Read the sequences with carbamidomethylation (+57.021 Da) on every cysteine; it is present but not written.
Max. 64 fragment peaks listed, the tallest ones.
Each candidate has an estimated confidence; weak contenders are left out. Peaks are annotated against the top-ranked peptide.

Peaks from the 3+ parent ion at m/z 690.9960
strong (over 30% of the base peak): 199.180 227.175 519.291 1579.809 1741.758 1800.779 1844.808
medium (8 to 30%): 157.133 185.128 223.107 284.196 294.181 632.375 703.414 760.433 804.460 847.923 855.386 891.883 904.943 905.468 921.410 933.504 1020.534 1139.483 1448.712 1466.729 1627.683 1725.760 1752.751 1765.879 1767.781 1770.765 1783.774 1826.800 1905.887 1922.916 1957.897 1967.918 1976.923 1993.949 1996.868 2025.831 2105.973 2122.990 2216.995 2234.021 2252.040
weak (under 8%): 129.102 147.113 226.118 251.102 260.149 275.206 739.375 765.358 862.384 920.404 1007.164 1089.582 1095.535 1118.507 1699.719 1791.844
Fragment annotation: y1+ +K 147.113 | y2+ +F 294.181 | y5+ +PGA 519.291 | y5++ 260.149 | y6+ +L 632.375 | y7+ +A 703.414 | y8+ +T 804.460 | y9+ +E 933.504 | y10+ +S 1020.534 | y18+ 1844.808 | y19+ +I 1957.897 | b2+ +II 227.175 | b3+ +G 284.196 | b9+ 920.404 | y1-H2O+ 129.102 | y17-NH3+ 1770.765 | y18-H2O+ 1826.800 | a2+ 199.180 | int. PGA 226.118
Best candidate: IIGLDQVAGMSETALPGAFK with an iron(III) ion in place of three protons (+52.911 Da) (unlocalised)
Probability correct: 0.90
Measured neutral mass: 2069.966 Da

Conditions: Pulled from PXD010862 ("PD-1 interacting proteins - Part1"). Species: Mus musculus. Sample conditions: material: CD4+ effector T cells; extract: Strep-Tactin affinity purification of PD-1 complexes. Enzyme used for proteolysis: trypsin. Which instrument? Orbitrap Fusion Lumos. Processing: isotope clusters collapsed and converted to charge 1; other peaks left as measured.